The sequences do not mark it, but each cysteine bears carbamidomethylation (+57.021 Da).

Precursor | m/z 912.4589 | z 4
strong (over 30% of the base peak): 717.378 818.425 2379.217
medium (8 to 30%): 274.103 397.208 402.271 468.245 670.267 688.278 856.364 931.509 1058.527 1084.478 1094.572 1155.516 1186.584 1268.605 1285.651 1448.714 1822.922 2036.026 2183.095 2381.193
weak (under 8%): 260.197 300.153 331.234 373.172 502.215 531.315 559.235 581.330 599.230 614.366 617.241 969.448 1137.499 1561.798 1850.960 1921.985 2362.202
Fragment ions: 260.197 y(2) +IK | 331.234 y(3) +A | 402.271 y(4) +A | 531.315 y(5) +E | 717.378 y(7) +GE | 818.425 y(8) +T | 931.509 y(9) +L | 1094.572 y(10) +Y | 1822.922 y(17) | 1921.985 y(18) +V | 2036.026 y(19) +N | 2183.095 y(20) +F | 2379.217 y(22) +PV | 274.103 b(3) +TGD | 373.172 b(4) +V | 502.215 b(5) +E | 617.241 b(6) +D | 688.278 b(7) +A | 856.364 b(9) +PA | 969.448 b(10) +L | 1084.478 b(11) +D | 1155.516 b(12) +A | 1268.605 b(13) +L | 2362.202 y(22)-NH3 | 599.230 b(6)-H2O | 670.267 b(7)-H2O | 1137.499 b(12)-H2O | 300.153 internal-ALD | 397.208 internal-PALD | 468.245 internal-PALDA | 581.330 internal-PALDAL
Matches:
1) TGDVEDAPALDALPVFNVTERDGAVYLTGEEAAIK - 0.99
Bonds covered: 22 of 34 | Neutral mass: 3645.806 Da

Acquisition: Taxonomy: Verticillium dahliae JR2. Recorded for this sample: strain: JR2; material: mycelium; medium: potato dextrose medium; time: 5 days growth; extract: GFP-Trap pull-down eluate. Protease: trypsin. Measured on Q Exactive HF. Note that fragments of known charge are reported as if singly charged.